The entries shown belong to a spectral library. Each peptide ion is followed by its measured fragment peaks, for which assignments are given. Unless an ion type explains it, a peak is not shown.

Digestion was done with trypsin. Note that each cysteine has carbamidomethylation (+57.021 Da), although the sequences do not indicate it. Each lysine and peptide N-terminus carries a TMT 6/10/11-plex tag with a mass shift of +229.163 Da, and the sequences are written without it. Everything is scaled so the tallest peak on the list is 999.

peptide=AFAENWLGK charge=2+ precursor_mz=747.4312
[120.081,154] imm(F)
[159.091,42] imm(W)
[230.170,999] intact tag
[273.212,200] a1
[301.206,408] b1
[376.275,381] y1
[420.280,117] a2
[433.296,469] y2
[448.274,338] b2
[491.316,55] a3
[519.311,172] b3
[546.379,279] y3
[620.359,83] a4
[648.354,264] b4
[732.459,134] y4
[734.401,47] a5
[738.915,98] p-NH3(2+)
[762.397,342] b5
[846.500,128] y5
[920.476,131] a6
[948.475,136] b6
[975.543,67] y6
[1046.580,88] y7
[1061.558,67] b7
[1193.650,83] y8
P(correct): 99%

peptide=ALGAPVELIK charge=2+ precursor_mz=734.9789
[169.133,81] PV-CO internal
[197.128,85] PV internal
[230.170,999] intact tag
[273.212,293] a1
[301.206,683] b1
[326.170,171] PVE internal
[376.275,748] y1
[386.295,111] a2
[414.290,337] b2
[439.254,152] PVEL internal
[471.311,683] b3
[489.358,268] y2
[514.354,330] a4
[542.348,834] b4
[552.339,38] PVELI internal
[602.442,268] y3
[639.401,41] b5
[731.484,213] y4
[738.468,132] b6
[830.552,53] y5
[839.518,57] a7
[867.511,297] b7
[927.604,569] y6
[980.597,173] b8
[998.642,49] y7
[1055.663,149] y8
[1093.680,97] b9
[1168.743,115] y9
P(correct): 99%